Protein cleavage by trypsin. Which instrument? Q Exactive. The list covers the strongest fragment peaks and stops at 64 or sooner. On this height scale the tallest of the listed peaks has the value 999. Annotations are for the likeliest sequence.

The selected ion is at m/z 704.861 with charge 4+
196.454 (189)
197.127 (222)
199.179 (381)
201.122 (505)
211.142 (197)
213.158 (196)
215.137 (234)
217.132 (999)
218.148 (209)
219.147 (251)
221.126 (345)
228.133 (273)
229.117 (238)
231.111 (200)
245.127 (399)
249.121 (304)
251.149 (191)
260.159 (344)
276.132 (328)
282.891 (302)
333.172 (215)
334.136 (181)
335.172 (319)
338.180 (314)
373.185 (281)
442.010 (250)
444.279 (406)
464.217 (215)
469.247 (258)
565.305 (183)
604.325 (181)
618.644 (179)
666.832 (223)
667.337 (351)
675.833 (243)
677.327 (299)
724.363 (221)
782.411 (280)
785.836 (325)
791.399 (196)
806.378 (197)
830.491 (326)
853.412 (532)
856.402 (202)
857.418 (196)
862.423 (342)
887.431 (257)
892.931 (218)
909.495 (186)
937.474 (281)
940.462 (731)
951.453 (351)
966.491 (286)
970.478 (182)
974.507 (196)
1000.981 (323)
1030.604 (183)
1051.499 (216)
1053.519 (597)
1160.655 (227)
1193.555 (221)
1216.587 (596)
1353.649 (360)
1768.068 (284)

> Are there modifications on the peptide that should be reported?
Negative.

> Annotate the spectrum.
335.172 → y3 +GMK
464.217 → y4 +E
724.363 → y6 +LF
853.412 → y7 +E
966.491 → y8 +I
1053.519 → y9 +S
1216.587 → y10 +Y
1353.649 → y11 +H
677.327 → y11^2
856.402 → y15^2
940.462 → y17^2 +PA
245.127 → b2 +PF
373.185 → b3 +Q
937.474 → b8
469.247 → b8^2
675.833 → b13^2
782.411 → b7-18
666.832 → b13-18^2
667.337 → b13-17^2
217.132 → a2
909.495 → a8
334.136 → int(FEG)
338.180 → int(SLH)

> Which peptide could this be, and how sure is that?
- PFQNLSLHPASSALHYSIELFEGMK (99%)

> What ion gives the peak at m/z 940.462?
The ion y17^2 gives the peak at m/z 940.462; it corresponds to the last 17 residues (PASSALHYSIELFEGMK), charge 2+.

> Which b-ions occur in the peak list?
b2, b3, b8 and b13.